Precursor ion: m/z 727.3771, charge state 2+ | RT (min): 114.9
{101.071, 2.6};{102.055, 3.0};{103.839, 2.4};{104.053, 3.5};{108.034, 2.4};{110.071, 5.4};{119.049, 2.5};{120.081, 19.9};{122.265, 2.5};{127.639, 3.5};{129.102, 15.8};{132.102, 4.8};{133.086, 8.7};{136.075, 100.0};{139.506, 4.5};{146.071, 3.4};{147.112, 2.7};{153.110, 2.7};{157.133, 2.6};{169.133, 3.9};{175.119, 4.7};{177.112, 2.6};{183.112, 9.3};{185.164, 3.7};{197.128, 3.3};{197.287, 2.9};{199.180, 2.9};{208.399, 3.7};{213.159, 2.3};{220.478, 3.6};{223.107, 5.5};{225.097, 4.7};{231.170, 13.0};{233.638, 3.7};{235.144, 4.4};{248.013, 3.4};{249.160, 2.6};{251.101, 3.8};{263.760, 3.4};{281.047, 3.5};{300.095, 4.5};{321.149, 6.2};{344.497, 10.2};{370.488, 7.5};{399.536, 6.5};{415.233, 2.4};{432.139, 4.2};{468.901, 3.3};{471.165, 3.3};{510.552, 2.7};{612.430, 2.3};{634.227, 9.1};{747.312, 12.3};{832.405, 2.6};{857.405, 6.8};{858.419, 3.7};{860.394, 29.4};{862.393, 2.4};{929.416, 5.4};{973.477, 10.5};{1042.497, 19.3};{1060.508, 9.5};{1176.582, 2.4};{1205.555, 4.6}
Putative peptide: SHMDYLLLSYVL - very high, 99%
Monoisotopic mass: 1452.7323 Da
Error: +5.1 ppm
Backbone bonds with an ion: 9 of 11
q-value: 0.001
Protein: Glycerol-3-phosphate acyltransferase (plsB, P58130)
Neutral mass: 1452.740 Da
Annotated peaks:
* 132.102 = y1
* 231.170 = y2
* 225.097 = b2
* 471.165 = b4
* 634.227 = b5
* 747.312 = b6
* 860.394 = b7
* 973.477 = b8
* 1060.508 = b9
* 213.159 = y2-H2O
* 1042.497 = b9-H2O
* 1205.555 = b10-H2O
* 832.405 = a7
* 223.107 = internal SY-CO
* 251.101 = internal SY
* 104.053 = Imm-M
* 110.071 = Imm-H
* 136.075 = Imm-Y

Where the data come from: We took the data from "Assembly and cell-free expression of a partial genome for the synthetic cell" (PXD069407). Sample conditions: material: cell-free expression reaction (PURE system); time: 16 h at 37 °C; extract: tryptic digest. Digestion was done with trypsin. The peptides were measured on Q Exactive.